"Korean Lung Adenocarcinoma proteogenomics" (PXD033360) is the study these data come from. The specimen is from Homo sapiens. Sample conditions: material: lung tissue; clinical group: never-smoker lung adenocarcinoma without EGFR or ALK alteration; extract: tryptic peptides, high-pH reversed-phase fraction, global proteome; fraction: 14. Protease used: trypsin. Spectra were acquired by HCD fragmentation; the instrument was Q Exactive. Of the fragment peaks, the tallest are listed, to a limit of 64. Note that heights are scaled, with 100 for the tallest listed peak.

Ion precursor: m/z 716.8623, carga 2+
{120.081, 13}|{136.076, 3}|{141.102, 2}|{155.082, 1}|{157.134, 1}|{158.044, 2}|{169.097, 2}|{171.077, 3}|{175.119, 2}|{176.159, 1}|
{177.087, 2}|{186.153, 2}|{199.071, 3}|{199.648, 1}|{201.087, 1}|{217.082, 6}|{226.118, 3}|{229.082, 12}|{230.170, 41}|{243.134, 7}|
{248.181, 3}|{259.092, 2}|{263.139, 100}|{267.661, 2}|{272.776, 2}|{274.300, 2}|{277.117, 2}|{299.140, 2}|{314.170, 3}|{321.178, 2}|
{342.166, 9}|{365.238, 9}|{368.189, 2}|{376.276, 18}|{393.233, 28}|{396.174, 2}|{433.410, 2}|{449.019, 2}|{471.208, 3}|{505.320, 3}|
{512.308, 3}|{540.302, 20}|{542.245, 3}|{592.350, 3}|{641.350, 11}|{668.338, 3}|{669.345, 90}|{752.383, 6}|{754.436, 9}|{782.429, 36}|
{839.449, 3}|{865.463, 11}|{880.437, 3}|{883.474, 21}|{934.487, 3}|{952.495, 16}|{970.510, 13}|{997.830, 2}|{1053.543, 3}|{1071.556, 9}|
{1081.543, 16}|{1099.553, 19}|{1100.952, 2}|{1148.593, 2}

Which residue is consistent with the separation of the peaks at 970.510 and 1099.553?
The separation is 129.043, consistent with glutamate (E) at residue mass 129.043.

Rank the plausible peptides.
(+229.16)-YFEITSEAPF
P(correct): 99%

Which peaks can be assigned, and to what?
120.081	F immonium
136.076	Y immonium
141.102	internal AP-28
169.097	internal AP
199.071	internal SE-18
201.087	internal EA
217.082	internal SE
230.170	whole tag
243.134	internal EI
263.139	y2
277.117	internal FE
365.238	a1
393.233	b1
512.308	a2
540.302	b2
641.350	a3
669.345	b3
754.436	a4
782.429	b4
865.463	b5-18
883.474	b5
952.495	b6-18
970.510	b6
1071.556	a7
1081.543	b7-18
1099.553	b7